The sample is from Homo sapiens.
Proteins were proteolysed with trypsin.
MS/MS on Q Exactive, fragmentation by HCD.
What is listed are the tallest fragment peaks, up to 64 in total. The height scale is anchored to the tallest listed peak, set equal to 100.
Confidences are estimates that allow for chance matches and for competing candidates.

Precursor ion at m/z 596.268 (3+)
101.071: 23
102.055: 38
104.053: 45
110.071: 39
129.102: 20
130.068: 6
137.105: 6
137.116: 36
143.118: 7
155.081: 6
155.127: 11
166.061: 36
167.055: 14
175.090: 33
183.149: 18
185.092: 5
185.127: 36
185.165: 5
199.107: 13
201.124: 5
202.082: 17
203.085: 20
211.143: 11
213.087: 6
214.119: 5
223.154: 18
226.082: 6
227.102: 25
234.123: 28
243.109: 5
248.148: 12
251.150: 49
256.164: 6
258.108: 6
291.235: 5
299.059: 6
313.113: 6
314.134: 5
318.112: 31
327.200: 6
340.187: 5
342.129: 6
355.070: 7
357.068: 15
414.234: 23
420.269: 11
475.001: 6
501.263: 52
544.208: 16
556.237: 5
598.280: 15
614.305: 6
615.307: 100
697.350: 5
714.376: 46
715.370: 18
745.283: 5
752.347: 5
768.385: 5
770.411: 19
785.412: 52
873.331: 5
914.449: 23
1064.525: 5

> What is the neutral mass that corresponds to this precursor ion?
1785.782 Da, where the mass equals 3 times (m/z − 1.00728).

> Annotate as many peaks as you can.
101.071 = imm. Q | 102.055 = imm. E | 104.053 = imm. M | 175.090 = a2 | 185.092 = int(DP-CO) | 185.127 = y1 | 199.107 = y4-NH3 2+ | 202.082 = int(SN) | 203.085 = b2 | 213.087 = int(DP) | 214.119 = int(VN) | 227.102 = int(PE) | 243.109 = int(NQ) | 256.164 = y2 | 258.108 = int(QE) | 314.134 = int(PES) | 318.112 = b3 | 327.200 = y3 | 342.129 = int(DPE) | 414.234 = y4 | 501.263 = y5 | 544.208 = b5 | 556.237 = int(PESNQ) | 598.280 = y6-NH3 | 615.307 = y6 | 697.350 = y7-NH3 | 714.376 = y7 | 745.283 = b7 | 768.385 = y8-NH3 | 785.412 = y8 | 873.331 = b8 | 914.449 = y9

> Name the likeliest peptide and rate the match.
MADPESNQEAVNSSAAR(+10), 0.99

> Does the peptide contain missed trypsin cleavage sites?
Missed sites: 0.

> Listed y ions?
y1, y2, y3, y4, y5, y6, y7, y8 and y9.

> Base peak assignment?
For m/z 615.307, the assignment is y6: the last 6 residues (NSSAAR), charge 1+.

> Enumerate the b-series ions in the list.
b2, b3, b5, b7 and b8.